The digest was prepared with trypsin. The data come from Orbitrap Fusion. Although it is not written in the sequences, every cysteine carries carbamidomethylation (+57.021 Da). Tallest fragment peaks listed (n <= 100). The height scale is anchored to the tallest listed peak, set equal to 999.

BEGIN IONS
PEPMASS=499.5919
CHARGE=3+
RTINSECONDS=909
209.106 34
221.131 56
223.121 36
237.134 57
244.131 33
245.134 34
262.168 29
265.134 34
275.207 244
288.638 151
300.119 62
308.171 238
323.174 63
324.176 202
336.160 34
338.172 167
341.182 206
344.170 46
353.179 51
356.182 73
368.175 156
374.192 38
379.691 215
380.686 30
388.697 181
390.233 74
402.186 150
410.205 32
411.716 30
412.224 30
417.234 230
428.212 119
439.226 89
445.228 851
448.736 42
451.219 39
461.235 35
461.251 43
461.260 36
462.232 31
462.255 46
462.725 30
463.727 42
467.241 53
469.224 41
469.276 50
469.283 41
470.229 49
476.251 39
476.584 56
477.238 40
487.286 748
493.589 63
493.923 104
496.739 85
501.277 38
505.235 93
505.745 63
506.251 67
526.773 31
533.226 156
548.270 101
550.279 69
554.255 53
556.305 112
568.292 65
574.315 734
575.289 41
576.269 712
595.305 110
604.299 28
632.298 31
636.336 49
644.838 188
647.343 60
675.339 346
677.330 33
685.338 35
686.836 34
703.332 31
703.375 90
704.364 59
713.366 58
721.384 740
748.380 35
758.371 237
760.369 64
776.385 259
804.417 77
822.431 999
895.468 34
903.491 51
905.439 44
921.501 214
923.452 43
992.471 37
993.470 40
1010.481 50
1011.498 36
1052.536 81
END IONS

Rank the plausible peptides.
AHVHMVTFSPDKK
Estimated probability: 99%

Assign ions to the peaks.
209.11 -> b2, 223.12 -> b4++, 237.13 -> internal HV, 275.21 -> y2, 288.64 -> b5++, 300.12 -> internal SPD, 308.17 -> b3, 338.17 -> b6++, 341.18 -> internal PDK, 368.18 -> internal VHM, 374.19 -> internal HVH, 379.69 -> b7-H2O++, 388.70 -> b7++, 390.23 -> y3, 411.72 -> y7++, 417.23 -> a4, 428.21 -> internal SPDK, 445.23 -> b4, 461.26 -> y8++, 462.23 -> b8++, 467.24 -> internal VHMV, 469.22 -> internal HMVT, 469.28 -> y4-H2O, 487.29 -> y4, 493.59 -> parent-H2O+++, 493.92 -> parent-NH3+++, 496.74 -> b9-H2O++, 505.24 -> internal HVHM, 505.75 -> b9++, 506.25 -> b9++ 13C, 526.77 -> y9++, 556.31 -> y5-H2O, 574.32 -> y5, 576.27 -> b5, 595.31 -> y10++, 644.84 -> y11++, 647.34 -> a6, 675.34 -> b6, 703.38 -> y6-H2O, 704.36 -> y6-NH3, 713.37 -> y12++, 721.38 -> y6, 758.37 -> b7-H2O, 776.39 -> b7, 804.42 -> y7-H2O, 822.43 -> y7, 903.49 -> y8-H2O, 905.44 -> b8-H2O, 921.50 -> y8, 923.45 -> b8, 992.47 -> b9-H2O, 993.47 -> b9-H2O 13C, 1010.48 -> b9, 1052.54 -> y9

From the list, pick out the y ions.
y2, y3, y4, y5, y6, y7, y8, y9, y10, y11 and y12.